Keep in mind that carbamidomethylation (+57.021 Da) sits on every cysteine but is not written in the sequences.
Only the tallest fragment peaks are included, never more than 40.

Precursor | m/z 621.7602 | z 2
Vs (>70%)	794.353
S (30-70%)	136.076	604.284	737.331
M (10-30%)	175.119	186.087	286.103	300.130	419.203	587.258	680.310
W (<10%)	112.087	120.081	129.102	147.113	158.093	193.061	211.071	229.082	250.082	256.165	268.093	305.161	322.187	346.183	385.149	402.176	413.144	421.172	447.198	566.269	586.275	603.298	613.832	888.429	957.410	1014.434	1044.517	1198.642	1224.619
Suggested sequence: GGGGYGGGGGYGGGGR
Estimated probability: 85%
Competing matches: another sequence or form (15%)
Modifications: none
Monoisotopic mass: 1241.5174 Da
Mass error: -9.3 ppm
Cleavages seen: 7 of 15
Neutral mass: 1241.506 Da
Order not shown by the fragments: Y5-G6, Y11-G12
Explained peaks:
175.119: y(1)
346.183: y(4)
566.269: y(6)
680.310: y(8)
737.331: y(9)
794.353: y(10)
1014.434: y(12)
158.093: y(1)-17
112.087: imm. R-17
136.076: imm. Y

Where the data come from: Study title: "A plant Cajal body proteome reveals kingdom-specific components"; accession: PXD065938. Organism(s): Nicotiana benthamiana. Sample details: material: leaf nuclear fractions and isolated Cajal bodies; extract: fluorescence-activated sorted nuclei and particles, crosslink reversed; method: label-free, Orbitrap Exploris 480, top20 HCD; pooled peak list. The digestion used trypsin. Fragment m/z values are singly charged equivalents where a charge could be assigned, and as recorded otherwise.